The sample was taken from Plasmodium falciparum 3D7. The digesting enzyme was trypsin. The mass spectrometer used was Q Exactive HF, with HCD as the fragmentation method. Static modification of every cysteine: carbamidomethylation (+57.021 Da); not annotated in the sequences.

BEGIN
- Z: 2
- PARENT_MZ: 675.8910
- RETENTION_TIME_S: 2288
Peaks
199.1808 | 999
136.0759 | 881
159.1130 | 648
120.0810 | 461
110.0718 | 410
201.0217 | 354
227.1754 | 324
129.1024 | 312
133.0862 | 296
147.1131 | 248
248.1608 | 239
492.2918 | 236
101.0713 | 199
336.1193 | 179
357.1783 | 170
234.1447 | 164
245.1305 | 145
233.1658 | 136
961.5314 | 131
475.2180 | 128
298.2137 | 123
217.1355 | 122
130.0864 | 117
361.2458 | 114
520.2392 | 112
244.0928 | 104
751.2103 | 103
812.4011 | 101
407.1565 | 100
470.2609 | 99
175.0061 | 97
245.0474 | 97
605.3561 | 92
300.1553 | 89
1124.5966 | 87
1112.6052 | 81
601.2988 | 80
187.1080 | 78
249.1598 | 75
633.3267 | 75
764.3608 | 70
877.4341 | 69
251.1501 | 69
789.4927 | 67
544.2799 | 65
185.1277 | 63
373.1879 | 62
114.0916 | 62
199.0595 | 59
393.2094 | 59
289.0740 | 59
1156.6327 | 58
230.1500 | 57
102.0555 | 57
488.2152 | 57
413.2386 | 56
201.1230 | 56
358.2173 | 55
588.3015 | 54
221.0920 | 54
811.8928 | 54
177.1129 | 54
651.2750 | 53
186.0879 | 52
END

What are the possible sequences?
LLYGDALIMITK
Assignment confidence: 0.99
Alternatives: -

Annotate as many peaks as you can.
y1-H2O at 129.1024, y1-NH3 at 130.0864, imm Y at 136.0759, y1 at 147.1131, a2 at 199.1808, b2 at 227.1754, y2-H2O at 230.1500, internal GDA at 244.0928, y2 at 248.1608, internal ALI at 298.2137, internal DAL at 300.1553, internal YGD at 336.1193, internal GDAL at 357.1783, internal LIM at 358.2173, y3 at 361.2458, internal YGDA at 407.1565, internal DALI at 413.2386, y4 at 492.2918, b5-H2O at 544.2799, b6 at 633.3267, y7 at 789.4927, y9 at 961.5314, y10 at 1124.5966

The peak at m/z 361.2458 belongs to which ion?
That's y3 at m/z 361.2458, in other words the last 3 residues (ITK), charge 1+.

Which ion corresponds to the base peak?
Ion a2 is the peak at m/z 199.1808: the first 2 residues (LL), charge 1+, minus CO.